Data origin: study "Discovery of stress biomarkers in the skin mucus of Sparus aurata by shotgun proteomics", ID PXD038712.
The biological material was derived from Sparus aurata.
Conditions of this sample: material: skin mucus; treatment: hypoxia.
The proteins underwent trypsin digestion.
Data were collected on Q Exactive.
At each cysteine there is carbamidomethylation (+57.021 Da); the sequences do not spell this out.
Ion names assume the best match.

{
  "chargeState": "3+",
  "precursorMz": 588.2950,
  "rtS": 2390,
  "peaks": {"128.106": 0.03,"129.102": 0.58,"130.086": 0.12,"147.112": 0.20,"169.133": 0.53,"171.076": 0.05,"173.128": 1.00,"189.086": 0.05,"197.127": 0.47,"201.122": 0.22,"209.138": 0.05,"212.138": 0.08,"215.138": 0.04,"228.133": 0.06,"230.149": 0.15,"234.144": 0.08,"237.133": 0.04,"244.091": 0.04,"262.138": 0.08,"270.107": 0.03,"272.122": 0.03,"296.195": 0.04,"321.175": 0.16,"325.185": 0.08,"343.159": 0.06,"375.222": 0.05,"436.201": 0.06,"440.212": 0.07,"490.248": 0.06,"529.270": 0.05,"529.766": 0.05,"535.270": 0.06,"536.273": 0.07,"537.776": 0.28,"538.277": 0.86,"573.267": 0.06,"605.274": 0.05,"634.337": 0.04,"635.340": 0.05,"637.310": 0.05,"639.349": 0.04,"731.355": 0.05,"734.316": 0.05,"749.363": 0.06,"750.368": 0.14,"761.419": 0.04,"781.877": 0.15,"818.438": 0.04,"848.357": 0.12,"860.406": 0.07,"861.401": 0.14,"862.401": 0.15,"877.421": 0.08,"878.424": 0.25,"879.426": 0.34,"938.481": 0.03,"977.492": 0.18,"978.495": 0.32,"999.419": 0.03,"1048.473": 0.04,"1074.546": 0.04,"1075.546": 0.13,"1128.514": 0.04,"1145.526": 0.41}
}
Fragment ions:
173.128	a2
129.102	y1-H2O
1145.526	y10
201.122	b2
147.112	y1
781.877	y14^2
848.357	y7
130.086	y1-NH3
262.138	y2
573.267	y10^2
343.159	VNE internal
490.248	b5
605.274	y5
375.222	y3
637.310	b12^2
731.355	y13^2
734.316	y6
1048.473	y9
Leading candidate: SLTSTKPTVNEDDLDK
Conf.: 99%
PTMs: none | Chemical formula: C73H123N19O31 | Calculated monoisotopic mass: 1761.8632 Da | Mass error: -0.0 ppm | Explained intensity: 37% | Backbone bonds with an ion: 12 of 15 | Source protein: vesicle-fusing ATPase (LOC115590864, A0A671UP72)
Likely interfering peptide: VPVQDVVDSSK (2+, m/z 586.81): b2 197.127, y2 234.144, b3 296.195, y3 321.175, y4 436.201, y5 535.270, y6 634.337, y7 749.363, y8 877.421